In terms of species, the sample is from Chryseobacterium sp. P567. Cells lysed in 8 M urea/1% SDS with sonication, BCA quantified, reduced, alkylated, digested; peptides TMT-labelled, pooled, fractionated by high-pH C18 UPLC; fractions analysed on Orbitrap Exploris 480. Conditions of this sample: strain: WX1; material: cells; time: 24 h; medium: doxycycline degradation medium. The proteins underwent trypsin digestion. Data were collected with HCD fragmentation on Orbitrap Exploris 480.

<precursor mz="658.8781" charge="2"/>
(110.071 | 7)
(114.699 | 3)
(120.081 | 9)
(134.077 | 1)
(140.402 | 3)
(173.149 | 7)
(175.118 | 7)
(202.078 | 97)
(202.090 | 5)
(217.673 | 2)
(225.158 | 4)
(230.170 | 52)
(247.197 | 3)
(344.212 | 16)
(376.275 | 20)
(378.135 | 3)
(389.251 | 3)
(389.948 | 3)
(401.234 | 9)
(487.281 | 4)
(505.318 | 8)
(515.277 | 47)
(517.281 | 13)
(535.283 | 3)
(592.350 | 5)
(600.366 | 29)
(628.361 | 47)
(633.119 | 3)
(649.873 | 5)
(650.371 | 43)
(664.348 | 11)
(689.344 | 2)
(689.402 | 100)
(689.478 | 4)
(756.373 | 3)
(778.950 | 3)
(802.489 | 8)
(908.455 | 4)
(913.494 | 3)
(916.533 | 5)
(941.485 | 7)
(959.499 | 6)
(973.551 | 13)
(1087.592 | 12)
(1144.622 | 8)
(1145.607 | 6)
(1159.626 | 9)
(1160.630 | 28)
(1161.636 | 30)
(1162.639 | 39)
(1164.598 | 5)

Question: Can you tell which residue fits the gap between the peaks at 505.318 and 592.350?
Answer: Observed difference: 87.032. Matching residue: serine (S). Residue mass: 87.032.

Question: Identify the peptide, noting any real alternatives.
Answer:
#1 [TMT6plex]-NGNIPSEK[TMT6plex] (confidence 90%)

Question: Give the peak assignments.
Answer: 230.17 intact tag | 344.21 b1 | 376.28 y1 | 401.23 b2 | 487.28 y7++ | 505.32 y2 | 515.28 b3 | 592.35 y3 | 600.37 a4 | 628.36 b4 | 649.87 precursor-H2O++ | 650.37 precursor-NH3++ | 689.40 y4 | 802.49 y5 | 913.49 a7 | 916.53 y6 | 941.49 b7 | 973.55 y7

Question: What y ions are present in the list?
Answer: y1, y2, y3, y4, y5, y6 and y7.

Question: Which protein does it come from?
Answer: Short-chain dehydrogenase (AOB46_13015, A0A0N0ZV96, Chryseobacterium indologenes), residues 190 to 197 (other genes whose proteins hold it: 4).

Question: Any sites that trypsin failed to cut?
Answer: No, none.